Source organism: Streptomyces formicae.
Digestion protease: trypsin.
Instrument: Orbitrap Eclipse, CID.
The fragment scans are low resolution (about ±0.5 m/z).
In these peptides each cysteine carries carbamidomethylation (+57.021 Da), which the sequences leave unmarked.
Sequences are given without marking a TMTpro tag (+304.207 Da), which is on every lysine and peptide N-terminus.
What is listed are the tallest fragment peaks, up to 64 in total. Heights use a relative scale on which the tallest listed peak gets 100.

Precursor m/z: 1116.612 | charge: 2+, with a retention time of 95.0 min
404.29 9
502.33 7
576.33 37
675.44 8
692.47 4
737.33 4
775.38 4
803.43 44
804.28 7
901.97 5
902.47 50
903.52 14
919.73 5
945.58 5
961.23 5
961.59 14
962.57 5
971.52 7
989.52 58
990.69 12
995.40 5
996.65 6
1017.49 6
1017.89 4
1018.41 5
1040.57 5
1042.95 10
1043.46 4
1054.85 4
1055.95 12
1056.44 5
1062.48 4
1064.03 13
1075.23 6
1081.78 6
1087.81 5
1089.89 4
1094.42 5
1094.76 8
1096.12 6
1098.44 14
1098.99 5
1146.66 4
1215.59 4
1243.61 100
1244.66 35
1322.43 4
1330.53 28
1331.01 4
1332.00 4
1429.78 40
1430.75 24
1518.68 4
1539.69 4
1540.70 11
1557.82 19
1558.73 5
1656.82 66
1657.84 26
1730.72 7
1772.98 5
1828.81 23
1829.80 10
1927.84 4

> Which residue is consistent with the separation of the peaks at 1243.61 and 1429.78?
The step is 186.17; tryptophan (W) has residue mass 186.08 and matches it.

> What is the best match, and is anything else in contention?
  VGDVQWPEDTSLVTIIR [99%]

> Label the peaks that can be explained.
{"404.29": "b1", "502.33": "y4", "576.33": "b3", "675.44": "b4", "775.38": "a5", "803.43": "b5", "804.28": "b5 M+1", "902.47": "y8", "903.52": "y8 M+1", "961.59": "a6", "971.52": "b6-H2O", "989.52": "b6", "990.69": "b6 M+1", "1017.49": "y9", "1146.66": "y10", "1215.59": "b8", "1243.61": "y11", "1244.66": "y11 M+1", "1330.53": "b9", "1429.78": "y12", "1430.75": "y12 M+1", "1518.68": "b11", "1540.70": "y13-NH3", "1557.82": "y13", "1558.73": "y13 M+1", "1656.82": "y14", "1657.84": "y14 M+1", "1730.72": "b13", "1828.81": "y16", "1829.80": "y16 M+1"}

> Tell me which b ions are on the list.
b1, b3, b4, b5, b6, b8, b9, b11 and b13.

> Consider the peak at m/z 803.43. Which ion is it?
Assignment for m/z 803.43: b5, i.e. the first 5 residues (VGDVQ), charge 1+.